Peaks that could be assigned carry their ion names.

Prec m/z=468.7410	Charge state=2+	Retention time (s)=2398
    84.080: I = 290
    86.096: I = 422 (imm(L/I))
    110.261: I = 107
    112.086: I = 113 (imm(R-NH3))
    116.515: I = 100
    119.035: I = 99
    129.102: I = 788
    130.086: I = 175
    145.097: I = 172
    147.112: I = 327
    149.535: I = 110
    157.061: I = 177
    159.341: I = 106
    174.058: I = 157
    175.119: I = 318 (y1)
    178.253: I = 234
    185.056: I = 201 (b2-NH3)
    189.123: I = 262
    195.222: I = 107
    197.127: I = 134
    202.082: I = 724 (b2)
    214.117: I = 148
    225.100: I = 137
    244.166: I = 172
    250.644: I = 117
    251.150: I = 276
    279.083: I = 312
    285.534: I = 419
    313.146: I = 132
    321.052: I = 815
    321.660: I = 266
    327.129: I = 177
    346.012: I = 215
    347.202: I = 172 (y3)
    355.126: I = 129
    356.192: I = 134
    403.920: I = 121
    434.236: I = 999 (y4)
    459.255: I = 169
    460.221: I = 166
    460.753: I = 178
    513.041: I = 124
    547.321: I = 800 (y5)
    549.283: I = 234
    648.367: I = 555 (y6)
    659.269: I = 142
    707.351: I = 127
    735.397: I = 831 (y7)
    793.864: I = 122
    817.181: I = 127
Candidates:
#1 SNSTISTAR (99%)
Calculated mass: 935.4672 Da
Precursor mass error: +0.2 ppm
Bond coverage: 6 of 8
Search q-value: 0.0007

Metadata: Sample conditions: organism: Saccharomyces cerevisiae. The proteins underwent trypsin digestion. How were the ions fragmented? By HCD.